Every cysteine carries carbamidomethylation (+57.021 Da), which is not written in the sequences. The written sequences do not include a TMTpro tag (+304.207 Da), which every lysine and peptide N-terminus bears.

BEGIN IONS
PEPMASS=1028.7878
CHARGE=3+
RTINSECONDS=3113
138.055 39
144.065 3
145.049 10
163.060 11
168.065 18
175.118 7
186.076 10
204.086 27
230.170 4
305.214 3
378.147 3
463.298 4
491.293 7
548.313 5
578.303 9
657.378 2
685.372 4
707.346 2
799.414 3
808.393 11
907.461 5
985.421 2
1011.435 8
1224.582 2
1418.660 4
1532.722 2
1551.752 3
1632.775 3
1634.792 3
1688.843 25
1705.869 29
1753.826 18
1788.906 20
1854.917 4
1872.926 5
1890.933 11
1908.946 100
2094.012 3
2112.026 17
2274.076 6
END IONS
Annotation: y1 = 175.118, y4 = 578.303, y5 = 707.346, y6 = 808.393, y7 = 907.461, b1 = 491.293, b2 = 548.313, b3 = 685.372, b4 = 799.414, a1 = 463.298, a3 = 657.378, HexNAc fragment oxonium = 138.055, HexNAc fragment oxonium = 144.065, HexNAc-2H2O oxonium = 168.065, HexNAc-H2O oxonium = 186.076, HexNAc oxonium = 204.086, Y0 = 1705.869, Y1 = 1908.946, Y2 = 2112.026, Y3 = 2274.076, whole tag = 305.214
Proposed sequence: WGHN(HexNAc2Hex6)VTEFQQR - 90%
PTMs: an N-glycan of composition HexNAc2Hex6 on N4 | Calculated monoisotopic mass: 3083.3414 Da | Precursor mass error: +0.1 ppm | Intensity explained: 69% | Backbone bonds with an ion: 8 of 10 | Source protein: ERO1-like protein alpha (Ero1a, Q8R180) | Taxon: Mus musculus | Neutral mass: 3083.342 Da | Order taken from the database: F8-Q10

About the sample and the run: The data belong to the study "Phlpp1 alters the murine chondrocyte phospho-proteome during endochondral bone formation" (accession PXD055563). The sample comes from Mus musculus. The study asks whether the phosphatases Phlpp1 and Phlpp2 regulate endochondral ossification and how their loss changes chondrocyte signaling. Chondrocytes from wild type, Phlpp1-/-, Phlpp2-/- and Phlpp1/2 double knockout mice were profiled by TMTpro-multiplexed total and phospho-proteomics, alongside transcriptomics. The sample: material: chondrocytes; extract: total protein (unenriched); fraction: 12. Proteins were proteolysed with trypsin. The measurements were made on Orbitrap Fusion Lumos.